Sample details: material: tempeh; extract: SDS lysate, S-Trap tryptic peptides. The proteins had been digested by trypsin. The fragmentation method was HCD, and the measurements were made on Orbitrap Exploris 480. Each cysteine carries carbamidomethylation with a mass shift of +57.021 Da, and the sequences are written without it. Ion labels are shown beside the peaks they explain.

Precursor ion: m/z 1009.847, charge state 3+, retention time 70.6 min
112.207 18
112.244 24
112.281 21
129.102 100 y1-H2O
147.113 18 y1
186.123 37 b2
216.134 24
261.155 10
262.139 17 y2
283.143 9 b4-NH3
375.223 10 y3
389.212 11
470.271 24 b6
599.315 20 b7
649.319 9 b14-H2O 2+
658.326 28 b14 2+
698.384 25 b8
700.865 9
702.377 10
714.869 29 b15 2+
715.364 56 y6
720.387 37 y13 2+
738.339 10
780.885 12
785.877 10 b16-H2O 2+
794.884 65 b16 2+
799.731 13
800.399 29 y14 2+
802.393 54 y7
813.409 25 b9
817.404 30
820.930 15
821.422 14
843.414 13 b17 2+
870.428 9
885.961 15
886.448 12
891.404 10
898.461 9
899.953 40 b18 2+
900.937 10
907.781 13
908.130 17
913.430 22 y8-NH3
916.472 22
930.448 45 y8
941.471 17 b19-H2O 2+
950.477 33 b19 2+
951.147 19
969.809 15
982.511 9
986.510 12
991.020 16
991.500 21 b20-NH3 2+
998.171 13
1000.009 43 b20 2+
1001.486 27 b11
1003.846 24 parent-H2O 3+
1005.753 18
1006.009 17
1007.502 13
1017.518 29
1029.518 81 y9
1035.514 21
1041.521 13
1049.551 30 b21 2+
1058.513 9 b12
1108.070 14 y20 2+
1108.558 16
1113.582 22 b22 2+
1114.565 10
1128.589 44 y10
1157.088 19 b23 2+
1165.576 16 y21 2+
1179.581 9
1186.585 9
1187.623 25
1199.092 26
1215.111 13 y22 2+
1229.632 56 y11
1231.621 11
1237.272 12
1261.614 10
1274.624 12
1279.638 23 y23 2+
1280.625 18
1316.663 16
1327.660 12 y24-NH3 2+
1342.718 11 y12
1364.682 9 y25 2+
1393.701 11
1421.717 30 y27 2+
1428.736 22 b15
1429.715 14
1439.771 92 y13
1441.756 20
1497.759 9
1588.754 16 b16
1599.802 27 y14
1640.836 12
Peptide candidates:
* GKGGGIEVDSTGKEICPLTVVQSPNELDK (99%)
Modifications: only the fixed ones; Formula: C128H215N35O47S; Calculated mass: 3026.5230 Da; Matched intensity: 65%; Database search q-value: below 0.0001; Observed mass: 3026.519 Da
Probable co-eluting peptide: SKLDSQVYGDHTSQITKEHLEPNLEGLTVDEAIQNK [z=4] - 216.13 (b2), 261.16 (y2), 389.21 (y3), 702.38 (y6), 817.40 (y7), 916.47 (y8), 1017.52 (y9), 1187.62 (y11), 1316.66 (y12), 1640.84 (y15)